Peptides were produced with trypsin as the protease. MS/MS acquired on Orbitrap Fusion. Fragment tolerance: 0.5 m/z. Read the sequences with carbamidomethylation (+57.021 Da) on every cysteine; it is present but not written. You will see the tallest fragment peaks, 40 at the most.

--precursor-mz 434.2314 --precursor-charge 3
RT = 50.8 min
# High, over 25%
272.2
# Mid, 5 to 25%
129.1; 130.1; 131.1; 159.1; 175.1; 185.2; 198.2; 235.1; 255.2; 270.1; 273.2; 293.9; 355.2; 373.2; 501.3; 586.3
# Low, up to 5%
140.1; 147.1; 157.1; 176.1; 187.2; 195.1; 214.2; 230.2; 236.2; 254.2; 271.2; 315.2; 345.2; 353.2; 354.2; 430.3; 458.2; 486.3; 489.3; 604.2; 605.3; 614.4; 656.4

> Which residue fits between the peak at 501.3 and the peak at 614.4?
For a gap of 113.1, the match is leucine or isoleucine (L/I), with residue mass 113.1.

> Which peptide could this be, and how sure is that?
KWWITGAADPR - very high, 99%

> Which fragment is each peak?
175.1 y1 +R | 272.2 y2 +P | 458.2 y4 +AD | 586.3 y6 +GA | 315.2 b2 +KW | 501.3 b3 +W | 614.4 b4 +I | 157.1 y1-H2O | 254.2 y2-H2O | 255.2 y2-NH3 | 159.1 immonium W

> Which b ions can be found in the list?
b2, b3 and b4.

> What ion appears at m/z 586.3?
At m/z 586.3 the ion is y6, which denotes the last 6 residues (GAADPR), charge 1+.

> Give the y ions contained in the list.
y1, y2, y4 and y6.

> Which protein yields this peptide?
Acyl-CoA dehydrogenase (MSMEG_0102, A0QNN0), residues 168 to 178; number of other genes with the same peptide: 1.